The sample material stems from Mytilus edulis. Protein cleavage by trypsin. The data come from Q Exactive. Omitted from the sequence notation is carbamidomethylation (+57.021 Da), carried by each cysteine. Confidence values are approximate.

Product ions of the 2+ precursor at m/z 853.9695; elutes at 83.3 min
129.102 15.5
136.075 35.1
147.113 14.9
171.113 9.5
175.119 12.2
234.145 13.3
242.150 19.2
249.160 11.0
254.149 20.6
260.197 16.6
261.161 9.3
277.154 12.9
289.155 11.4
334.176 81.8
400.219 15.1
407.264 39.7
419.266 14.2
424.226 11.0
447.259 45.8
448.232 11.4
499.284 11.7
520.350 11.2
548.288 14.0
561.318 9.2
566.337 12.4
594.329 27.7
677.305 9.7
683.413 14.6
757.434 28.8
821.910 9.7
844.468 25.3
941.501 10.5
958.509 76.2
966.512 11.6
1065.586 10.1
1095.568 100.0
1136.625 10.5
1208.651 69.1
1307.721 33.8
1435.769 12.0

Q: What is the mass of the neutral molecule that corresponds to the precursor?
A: Subtract 1.00728 from the m/z and multiply the result by 2: 1705.924 Da.

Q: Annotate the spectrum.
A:
175.119	y1
448.232	y3
561.318	y4
757.434	y6
844.468	y7
958.509	y8
1095.568	y9
548.288	y9^2
1208.651	y10
1307.721	y11
1435.769	y12
400.219	b4
499.284	b5
254.149	b3-18
242.150	internal IQ

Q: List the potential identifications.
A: GTIQVLHNSPVISWR
Estimated confidence: 99%